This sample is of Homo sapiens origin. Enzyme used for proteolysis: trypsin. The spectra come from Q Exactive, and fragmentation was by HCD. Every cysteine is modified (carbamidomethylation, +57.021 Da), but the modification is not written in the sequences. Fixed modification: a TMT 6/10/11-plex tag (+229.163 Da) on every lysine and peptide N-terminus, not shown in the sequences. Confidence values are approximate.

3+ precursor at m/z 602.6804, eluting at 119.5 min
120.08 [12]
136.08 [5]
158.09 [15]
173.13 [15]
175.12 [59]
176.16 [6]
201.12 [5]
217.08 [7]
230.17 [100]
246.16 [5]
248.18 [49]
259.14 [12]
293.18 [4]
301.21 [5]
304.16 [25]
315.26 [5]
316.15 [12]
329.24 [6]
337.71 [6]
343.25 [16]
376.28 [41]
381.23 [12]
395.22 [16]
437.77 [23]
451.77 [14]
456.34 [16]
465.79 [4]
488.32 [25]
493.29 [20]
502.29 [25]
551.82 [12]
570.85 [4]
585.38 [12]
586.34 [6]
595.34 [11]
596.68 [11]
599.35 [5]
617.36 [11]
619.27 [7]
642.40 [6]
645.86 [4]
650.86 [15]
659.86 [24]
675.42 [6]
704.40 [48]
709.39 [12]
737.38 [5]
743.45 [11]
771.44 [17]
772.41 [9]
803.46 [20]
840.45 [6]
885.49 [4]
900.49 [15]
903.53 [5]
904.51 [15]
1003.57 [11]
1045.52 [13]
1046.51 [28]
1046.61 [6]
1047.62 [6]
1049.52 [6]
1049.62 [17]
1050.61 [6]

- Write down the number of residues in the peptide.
  Number of residues: 14.

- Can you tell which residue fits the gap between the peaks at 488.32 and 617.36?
  Observed 129.04, residue mass 129.04, matched to glutamate (E).

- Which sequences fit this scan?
  RTQSSLTVSEVLTR
Estimated confidence: almost certain, 99%

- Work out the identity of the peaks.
  intact tag at 230.17, y1 at 175.12, y6 at 704.40, b7(2+) at 502.29, y4 at 488.32, b10(2+) at 659.86, b7-H2O(2+) at 493.29, y7 at 803.46, b5-H2O at 771.44, b5(2+) at 395.22, b10-H2O(2+) at 650.86, y1-NH3 at 158.09, y8 at 904.51, int SL-CO at 173.13, b6(2+) at 451.77, int VSE at 316.15, y2-NH3 at 259.14, b11(2+) at 709.39, b8(2+) at 551.82, y5 at 617.36, precursor-H2O(3+) at 596.68, b7 at 1003.57, b9(2+) at 595.34, int SE at 217.08, b9-H2O(2+) at 586.34, y5-H2O at 599.35, int SL at 201.12, b6-NH3 at 885.49